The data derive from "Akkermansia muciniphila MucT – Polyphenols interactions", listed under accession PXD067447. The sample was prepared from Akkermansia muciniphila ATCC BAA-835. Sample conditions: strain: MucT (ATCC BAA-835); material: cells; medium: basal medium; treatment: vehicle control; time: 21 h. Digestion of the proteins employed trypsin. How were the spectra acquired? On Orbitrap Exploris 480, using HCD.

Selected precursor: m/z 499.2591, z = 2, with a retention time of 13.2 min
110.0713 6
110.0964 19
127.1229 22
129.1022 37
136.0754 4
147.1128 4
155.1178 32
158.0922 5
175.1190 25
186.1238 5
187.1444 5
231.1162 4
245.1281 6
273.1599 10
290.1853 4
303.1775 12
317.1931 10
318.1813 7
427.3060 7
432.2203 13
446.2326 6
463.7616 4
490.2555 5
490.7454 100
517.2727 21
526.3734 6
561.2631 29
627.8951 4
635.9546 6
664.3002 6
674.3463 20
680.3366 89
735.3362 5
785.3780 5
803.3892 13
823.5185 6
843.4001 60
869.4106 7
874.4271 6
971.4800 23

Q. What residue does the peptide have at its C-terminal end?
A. Arginine, i.e. R.

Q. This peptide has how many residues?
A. 8 amino acid residues.

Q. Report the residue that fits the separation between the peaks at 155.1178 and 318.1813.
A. The separation is 163.0635, consistent with tyrosine (Y) at residue mass 163.0633.

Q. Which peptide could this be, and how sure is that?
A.
1. [Delta:H(2)C(2)]-KYYAEAAR (confidence 0.90)

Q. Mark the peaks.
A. 490.7454 p-NH3++, 680.3366 y6, 843.4001 y7, 155.1178 b1, 175.1190 y1, 127.1229 a1, 517.2727 y5, 317.1931 y3, 318.1813 b2, 446.2326 y4, 664.3002 b5-NH3, 490.2555 p-H2O++, 735.3362 b6-NH3, 158.0922 y1-NH3, 290.1853 a2, 136.0754 immonium Y

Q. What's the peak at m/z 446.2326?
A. The peak at m/z 446.2326 is assigned to y4, which represents the last 4 residues (EAAR), charge 1+.

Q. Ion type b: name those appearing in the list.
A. b1 and b2.